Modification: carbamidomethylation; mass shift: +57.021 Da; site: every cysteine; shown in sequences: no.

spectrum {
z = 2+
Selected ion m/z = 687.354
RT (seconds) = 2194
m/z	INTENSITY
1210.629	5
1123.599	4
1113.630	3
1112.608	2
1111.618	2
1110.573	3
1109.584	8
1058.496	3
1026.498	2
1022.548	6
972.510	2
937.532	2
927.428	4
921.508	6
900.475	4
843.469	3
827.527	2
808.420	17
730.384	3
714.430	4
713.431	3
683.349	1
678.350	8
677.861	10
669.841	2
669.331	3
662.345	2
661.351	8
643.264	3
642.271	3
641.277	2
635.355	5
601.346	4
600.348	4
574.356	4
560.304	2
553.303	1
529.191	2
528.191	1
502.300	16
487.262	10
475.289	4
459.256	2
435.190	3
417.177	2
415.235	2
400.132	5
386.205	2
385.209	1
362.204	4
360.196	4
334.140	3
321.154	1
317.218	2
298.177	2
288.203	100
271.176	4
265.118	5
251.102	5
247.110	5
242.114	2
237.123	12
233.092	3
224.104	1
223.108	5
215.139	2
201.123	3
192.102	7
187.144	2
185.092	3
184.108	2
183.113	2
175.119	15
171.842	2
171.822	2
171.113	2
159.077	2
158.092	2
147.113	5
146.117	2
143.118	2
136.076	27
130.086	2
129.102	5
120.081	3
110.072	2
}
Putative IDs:
1. YSTTLFTNEAVK (confidence 0.99)
Formula: C62H96N14O21 | Calculated mass: 1372.6874 Da | Neutral mass: 1372.693 Da
Matched peaks: 120.081: F immonium | 129.102: y1-H2O | 130.086: y1-NH3 | 136.076: Y immonium | 147.113: y1 | 223.108: a2 | 233.092: b2-H2O | 251.102: b2 | 317.218: y3 | 334.140: b3-H2O | 362.204: int. TLF | 435.190: b4-H2O | 560.304: y5 | 661.351: y6 | 678.350: precursor-H2O++ | 808.420: y7 | 921.508: y8 | 1022.548: y9 | 1123.599: y10 | 1210.629: y11
Likely interfering peptide: QMGNNLIIPGGTR, 2+, precursor 685.86. Ions: 175.119: y1 | 487.262: y5 | 600.348: y6 | 713.431: y7 | 1111.618: y11

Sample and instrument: The material is from Psylliodes chrysocephalus. Sample conditions: material: whole body, adult females (pool of 4). For digestion, trypsin was used. Spectra were recorded on Q Exactive using HCD fragmentation.